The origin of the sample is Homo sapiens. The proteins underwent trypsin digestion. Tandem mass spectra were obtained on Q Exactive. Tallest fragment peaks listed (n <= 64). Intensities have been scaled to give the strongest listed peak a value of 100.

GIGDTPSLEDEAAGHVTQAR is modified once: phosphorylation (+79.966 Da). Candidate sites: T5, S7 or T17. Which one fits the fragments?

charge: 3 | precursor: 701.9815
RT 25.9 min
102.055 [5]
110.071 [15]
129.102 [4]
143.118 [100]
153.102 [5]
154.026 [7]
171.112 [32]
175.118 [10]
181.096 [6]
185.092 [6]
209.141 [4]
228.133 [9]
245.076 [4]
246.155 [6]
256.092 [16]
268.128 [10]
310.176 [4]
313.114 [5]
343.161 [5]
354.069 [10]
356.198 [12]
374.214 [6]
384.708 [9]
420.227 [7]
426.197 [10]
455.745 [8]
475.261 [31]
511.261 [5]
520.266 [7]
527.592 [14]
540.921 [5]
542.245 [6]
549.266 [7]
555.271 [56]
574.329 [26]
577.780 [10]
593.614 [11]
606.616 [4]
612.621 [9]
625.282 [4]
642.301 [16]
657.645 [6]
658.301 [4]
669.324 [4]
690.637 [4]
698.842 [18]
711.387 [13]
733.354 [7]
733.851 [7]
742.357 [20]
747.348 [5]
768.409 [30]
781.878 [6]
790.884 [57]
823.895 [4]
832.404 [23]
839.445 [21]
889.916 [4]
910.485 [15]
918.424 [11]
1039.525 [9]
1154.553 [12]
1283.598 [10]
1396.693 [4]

Ion evidence (y14++ at 742.357 and y15++ at 790.884) fits T5, not S7. The assignment to T5 agrees with y4+ at 475.261, y7+ at 768.409 and y15++ at 790.884, while the assignment to T17 does not. Site assignment: T5 (GIGDT(ph)PSLEDEAAGHVTQAR).

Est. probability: 98%
Identified fragments:
m/z 175.118: y1+ +R
m/z 246.155: y2+ +A
m/z 374.214: y3+ +Q
m/z 475.261: y4+ +T
m/z 574.329: y5+ +V
m/z 711.387: y6+ +H
m/z 356.198: y6++
m/z 768.409: y7+ +G
m/z 384.708: y7++
m/z 839.445: y8+ +A
m/z 420.227: y8++
m/z 910.485: y9+ +A
m/z 455.745: y9++
m/z 1039.525: y10+ +E
m/z 520.266: y10++
m/z 1154.553: y11+ +D
m/z 577.780: y11++
m/z 1283.598: y12+ +E
m/z 642.301: y12++
m/z 698.842: y13++ +L
m/z 742.357: y14++ +S
m/z 790.884: y15++ +P
m/z 171.112: b2+ +GI
m/z 228.133: b3+ +G
m/z 343.161: b4+ +D
m/z 511.261: y10-H2O++
m/z 733.354: y14-H2O++
m/z 733.851: y14-NH3++
m/z 781.878: y15-H2O++
m/z 832.404: y16-H3PO4++
m/z 889.916: y17-H3PO4++
m/z 918.424: y18-H3PO4++
m/z 153.102: b2-H2O+
m/z 426.197: b5-H3PO4+
m/z 143.118: a2+
m/z 669.324: prec-H3PO4+++
m/z 185.092: int(PS)
m/z 245.076: int(ED)
m/z 354.069: int(GDT(ph))
m/z 542.245: int(PSLED)
m/z 102.055: immonium E
m/z 110.071: immonium H